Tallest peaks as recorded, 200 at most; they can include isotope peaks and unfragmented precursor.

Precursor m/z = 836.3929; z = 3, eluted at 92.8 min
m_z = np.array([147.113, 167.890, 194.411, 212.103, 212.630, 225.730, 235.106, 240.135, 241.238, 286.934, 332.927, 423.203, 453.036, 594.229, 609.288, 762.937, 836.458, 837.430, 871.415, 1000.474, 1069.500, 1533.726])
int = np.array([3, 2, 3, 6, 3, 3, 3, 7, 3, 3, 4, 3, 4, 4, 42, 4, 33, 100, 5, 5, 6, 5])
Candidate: KEPGLADM(+15.99)PNPNNLEYVPSYDK 0.60
Measured neutral mass: 2506.157 Da
Peak annotations:
147.113 → y1
212.103 → internal-PN
240.135 → b2-H2O
609.288 → y5
871.415 → y7
1069.500 → b10

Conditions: Sample conditions: organism: Bdellovibrio bacteriovorus; material: cells; extract: whole cell extract; method: Q Exactive, HCD, 120 min gradient. The digestion used trypsin. Precursor fragmentation: HCD.